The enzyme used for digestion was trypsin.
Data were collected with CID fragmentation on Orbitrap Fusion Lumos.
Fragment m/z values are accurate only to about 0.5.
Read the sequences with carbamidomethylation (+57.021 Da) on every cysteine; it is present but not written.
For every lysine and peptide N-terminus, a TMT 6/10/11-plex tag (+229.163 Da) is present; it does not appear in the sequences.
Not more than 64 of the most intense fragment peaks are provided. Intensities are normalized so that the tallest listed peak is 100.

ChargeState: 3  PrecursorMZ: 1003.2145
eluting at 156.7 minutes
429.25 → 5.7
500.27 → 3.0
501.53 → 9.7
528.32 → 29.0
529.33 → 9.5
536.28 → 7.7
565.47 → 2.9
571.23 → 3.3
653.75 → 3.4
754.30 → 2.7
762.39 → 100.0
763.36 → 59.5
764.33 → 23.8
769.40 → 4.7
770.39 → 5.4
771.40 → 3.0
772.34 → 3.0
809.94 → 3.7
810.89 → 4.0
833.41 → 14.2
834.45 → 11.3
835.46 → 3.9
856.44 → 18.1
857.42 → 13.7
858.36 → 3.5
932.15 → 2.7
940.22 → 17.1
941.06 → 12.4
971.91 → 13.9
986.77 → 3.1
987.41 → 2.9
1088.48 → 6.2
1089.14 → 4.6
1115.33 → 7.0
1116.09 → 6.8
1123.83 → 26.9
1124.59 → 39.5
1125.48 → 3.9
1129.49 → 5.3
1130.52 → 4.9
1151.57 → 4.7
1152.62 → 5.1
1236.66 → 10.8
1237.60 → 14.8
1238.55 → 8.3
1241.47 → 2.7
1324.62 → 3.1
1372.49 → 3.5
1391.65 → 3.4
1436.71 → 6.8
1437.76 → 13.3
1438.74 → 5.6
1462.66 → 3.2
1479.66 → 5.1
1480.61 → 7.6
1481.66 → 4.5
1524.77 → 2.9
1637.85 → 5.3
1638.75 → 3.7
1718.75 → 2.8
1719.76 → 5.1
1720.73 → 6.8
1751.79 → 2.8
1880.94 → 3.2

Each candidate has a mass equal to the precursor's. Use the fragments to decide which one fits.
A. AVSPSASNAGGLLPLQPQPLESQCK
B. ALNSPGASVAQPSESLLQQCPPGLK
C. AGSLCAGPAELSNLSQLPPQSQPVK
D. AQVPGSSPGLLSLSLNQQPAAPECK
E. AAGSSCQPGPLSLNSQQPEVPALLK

D. Tally of matched b and y ions: 3 for A, 2 for B, 3 for C, 13 for D and 6 for E.

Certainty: very strong
Fragment annotation:
536.28: y(2)
762.39: y(4)
833.41: y(5)
501.53: y(7)++
1129.49: y(8)
565.47: y(8)++
429.25: b(2)
528.32: b(3)
769.40: b(6)
856.44: b(7)
1436.71: b(13)
940.22: b(17)++
1123.83: b(21)++
809.94: b(15)-H2O++
500.27: a(3)
1236.66: b(11) or b(23)++
529.33: b(3) iso1
763.36: y(4) iso1